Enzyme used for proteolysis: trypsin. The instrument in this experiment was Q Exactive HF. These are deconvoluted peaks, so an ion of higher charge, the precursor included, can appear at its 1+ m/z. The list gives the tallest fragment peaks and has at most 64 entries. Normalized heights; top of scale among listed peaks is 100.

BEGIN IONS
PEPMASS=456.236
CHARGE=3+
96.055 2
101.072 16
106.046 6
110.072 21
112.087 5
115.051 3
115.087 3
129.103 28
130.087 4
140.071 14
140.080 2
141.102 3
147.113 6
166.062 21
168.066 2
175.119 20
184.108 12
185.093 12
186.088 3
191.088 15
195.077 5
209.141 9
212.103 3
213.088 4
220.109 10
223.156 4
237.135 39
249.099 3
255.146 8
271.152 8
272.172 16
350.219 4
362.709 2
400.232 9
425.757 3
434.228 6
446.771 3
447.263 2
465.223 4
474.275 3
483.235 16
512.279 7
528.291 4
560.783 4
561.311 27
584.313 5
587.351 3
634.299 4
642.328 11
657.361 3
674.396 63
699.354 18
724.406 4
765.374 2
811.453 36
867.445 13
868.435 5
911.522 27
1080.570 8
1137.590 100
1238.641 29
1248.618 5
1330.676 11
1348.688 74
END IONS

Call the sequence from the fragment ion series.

Charge 3+ and m/z 456.236 put the neutral mass of the precursor at 1365.686 Da.

y-ion series, C-terminus onward, starting at 19.018 (water plus a proton):
y1 175.119: +156.101 = R
y2 272.172: +97.053 = P
y3 400.232: +128.060 = Q
y4 528.291: +128.059 = Q
y? 642.328: +114.037 = tentatively N, or G + G
y? 699.354: +57.026 = G
y? 867.445: +168.091 = tentatively A + P, order unknown
y? 1080.570: +213.125 = tentatively G + R, or N + V, order unknown
y? 1137.590: +57.020 = G
y? 1238.641: +101.051 = T
Gap from the last y ion to MH+: 128.05 = Q

So far the sequence reads QTG[213.125][168.091]G[114.037]QQPR, with masses in place of the unread parts.

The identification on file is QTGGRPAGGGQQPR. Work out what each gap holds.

GR accounts for the 213.125 gap (calc. 213.123).
PA accounts for the 168.091 gap (calc. 168.090).
GG accounts for the 114.037 gap (calc. 114.043).
Its calculated mass is 1365.686 Da, and the precursor gives 1365.686.

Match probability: 99%
Fragment assignments: 101.072 -> a1; 112.087 -> imm(R-NH3); 175.119 -> y1; 186.088 -> internal AGG; 212.103 -> b2-H2O; 213.088 -> b2-NH3; 255.146 -> y2-NH3; 271.152 -> internal GGR; 272.172 -> y2; 400.232 -> y3; 434.228 -> y9^2; 483.235 -> b5-NH3; 512.279 -> y10^2; 528.291 -> y4; 560.783 -> y12-NH3^2; 642.328 -> y6; 699.354 -> y7; 765.374 -> b9-NH3; 867.445 -> y9; 1080.570 -> y11; 1137.590 -> y12; 1238.641 -> y13